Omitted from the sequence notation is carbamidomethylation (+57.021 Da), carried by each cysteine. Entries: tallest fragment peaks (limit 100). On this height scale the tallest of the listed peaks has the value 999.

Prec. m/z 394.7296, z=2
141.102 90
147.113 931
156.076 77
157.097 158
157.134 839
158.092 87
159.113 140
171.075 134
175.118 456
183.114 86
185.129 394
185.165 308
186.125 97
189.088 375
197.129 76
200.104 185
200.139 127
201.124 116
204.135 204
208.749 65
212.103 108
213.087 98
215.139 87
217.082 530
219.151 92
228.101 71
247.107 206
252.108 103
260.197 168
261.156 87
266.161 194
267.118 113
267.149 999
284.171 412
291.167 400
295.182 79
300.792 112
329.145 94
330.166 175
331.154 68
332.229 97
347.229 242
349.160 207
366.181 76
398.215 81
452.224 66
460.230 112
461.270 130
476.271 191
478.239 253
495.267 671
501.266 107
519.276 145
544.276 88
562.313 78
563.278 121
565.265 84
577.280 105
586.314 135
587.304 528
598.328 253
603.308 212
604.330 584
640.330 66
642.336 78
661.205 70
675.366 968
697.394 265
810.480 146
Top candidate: LAQESLK (confident)
Formula: C34H61N9O12; Mass error: +0.9 ppm; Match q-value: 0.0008; Observed mass: 787.445 Da
Identified fragments: 147.11 is y1+, 157.13 is a2+, 185.13 is b2+, 260.20 is y2+, 329.15 is internal-AQE, 330.17 is internal-ESL, 347.23 is y3+, 476.27 is y4+, 586.31 is y5-H2O+, 587.30 is y5-NH3+, 604.33 is y5+, 675.37 is y6+
Likely also present: GVSEIVHEGKK (3+), giving 157.10 is b2+, 332.23 is y3+, 461.27 is y4+, 598.33 is y5+, 697.39 is y6+, 810.48 is y7+

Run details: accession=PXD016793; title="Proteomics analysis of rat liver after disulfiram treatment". Sampled organism(s): Rattus norvegicus. Conditions of this sample: strain: Sprague-Dawley; material: liver; treatment: disulfiram; dose: 100 mg/kg body weight; medium: standard diet; time: 12 weeks. Digest: trypsin. Instrument: Q Exactive (fragmentation by HCD).